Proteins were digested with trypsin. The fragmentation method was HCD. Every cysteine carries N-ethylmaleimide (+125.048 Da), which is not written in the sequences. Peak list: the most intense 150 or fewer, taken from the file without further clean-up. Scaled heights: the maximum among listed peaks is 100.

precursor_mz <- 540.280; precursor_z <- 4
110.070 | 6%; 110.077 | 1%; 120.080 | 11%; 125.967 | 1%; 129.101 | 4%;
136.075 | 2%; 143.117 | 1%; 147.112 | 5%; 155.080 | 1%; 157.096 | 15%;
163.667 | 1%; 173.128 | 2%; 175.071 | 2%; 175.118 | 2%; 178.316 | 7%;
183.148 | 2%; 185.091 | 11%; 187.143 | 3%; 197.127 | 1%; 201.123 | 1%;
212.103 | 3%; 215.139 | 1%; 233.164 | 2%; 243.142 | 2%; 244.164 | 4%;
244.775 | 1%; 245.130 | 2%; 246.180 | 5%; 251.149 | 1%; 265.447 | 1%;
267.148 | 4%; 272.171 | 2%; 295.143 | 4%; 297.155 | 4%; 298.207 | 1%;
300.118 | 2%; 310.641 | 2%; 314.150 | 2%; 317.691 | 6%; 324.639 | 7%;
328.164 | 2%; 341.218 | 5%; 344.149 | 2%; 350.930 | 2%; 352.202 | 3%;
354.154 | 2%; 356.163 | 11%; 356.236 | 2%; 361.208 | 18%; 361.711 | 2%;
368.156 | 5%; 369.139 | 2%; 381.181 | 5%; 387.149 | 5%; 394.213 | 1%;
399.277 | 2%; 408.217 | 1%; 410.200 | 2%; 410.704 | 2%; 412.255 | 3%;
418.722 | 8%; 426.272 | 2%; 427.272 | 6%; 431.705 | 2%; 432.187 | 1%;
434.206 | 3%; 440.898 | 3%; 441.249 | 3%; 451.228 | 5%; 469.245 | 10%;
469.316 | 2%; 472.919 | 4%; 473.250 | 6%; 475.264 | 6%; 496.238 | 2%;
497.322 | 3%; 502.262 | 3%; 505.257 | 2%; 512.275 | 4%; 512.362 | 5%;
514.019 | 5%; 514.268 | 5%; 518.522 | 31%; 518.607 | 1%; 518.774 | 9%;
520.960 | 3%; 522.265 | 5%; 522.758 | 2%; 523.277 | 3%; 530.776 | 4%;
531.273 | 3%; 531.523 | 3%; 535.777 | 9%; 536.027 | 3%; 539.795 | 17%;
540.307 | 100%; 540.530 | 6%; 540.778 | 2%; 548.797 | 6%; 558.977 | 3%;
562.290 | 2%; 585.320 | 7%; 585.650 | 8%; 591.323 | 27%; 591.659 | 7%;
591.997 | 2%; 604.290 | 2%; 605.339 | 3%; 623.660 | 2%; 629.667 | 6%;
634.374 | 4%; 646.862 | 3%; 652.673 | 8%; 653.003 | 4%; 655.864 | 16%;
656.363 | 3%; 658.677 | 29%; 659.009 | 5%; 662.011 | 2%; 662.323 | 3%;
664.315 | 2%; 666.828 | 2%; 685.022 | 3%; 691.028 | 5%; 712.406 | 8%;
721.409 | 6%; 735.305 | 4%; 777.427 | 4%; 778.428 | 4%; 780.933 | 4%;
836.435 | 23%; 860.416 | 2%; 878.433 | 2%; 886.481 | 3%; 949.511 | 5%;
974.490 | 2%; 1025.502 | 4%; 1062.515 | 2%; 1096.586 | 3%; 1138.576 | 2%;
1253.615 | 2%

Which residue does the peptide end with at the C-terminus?
Lysine, written K.

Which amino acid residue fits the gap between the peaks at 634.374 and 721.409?
Peak-to-peak difference 87.035; matches serine (S), residue mass 87.032.

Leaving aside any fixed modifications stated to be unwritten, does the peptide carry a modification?
Yes. Modification list: deamidation on N13.

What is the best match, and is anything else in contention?
SPSDPNHLTIFIN(deam)SHRPPK
Estimated probability: 99%
Could also be: nothing close

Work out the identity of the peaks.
{"147.112": "y1", "244.164": "y2", "341.218": "y3", "497.322": "y4", "634.374": "y5", "317.691": "y5++", "721.409": "y6", "361.208": "y6++", "836.435": "y7", "418.722": "y7++", "949.511": "y8", "475.264": "y8++", "1096.586": "y9", "548.797": "y9++", "605.339": "y10++", "655.864": "y11++", "712.406": "y12++", "780.933": "y13++", "520.960": "y13+++", "558.977": "y14+++", "886.481": "y15++", "591.323": "y15+++", "629.667": "y16+++", "658.677": "y17+++", "691.028": "y18+++", "518.522": "y18++++", "185.091": "b2", "387.149": "b4", "735.305": "b7", "368.156": "b7++", "1062.515": "b10", "129.101": "y1-H2O", "352.202": "y6-H2O++", "646.862": "y11-H2O++", "369.139": "b4-H2O", "522.758": "b10-H2O++", "157.096": "a2", "535.777": "prec-H2O++++", "536.027": "prec-NH3++++", "187.143": "internal LT-CO", "197.127": "internal LT-H2O", "212.103": "internal PN", "215.139": "internal LT", "251.149": "internal HL", "300.118": "internal PSD", "110.070": "immonium H", "120.080": "immonium F", "361.711": "y6++ isotope", "518.774": "y18++++ isotope", "591.659": "y15+++ isotope", "591.997": "y15+++ 2nd isotope", "656.363": "y11++ isotope", "659.009": "y17+++ isotope"}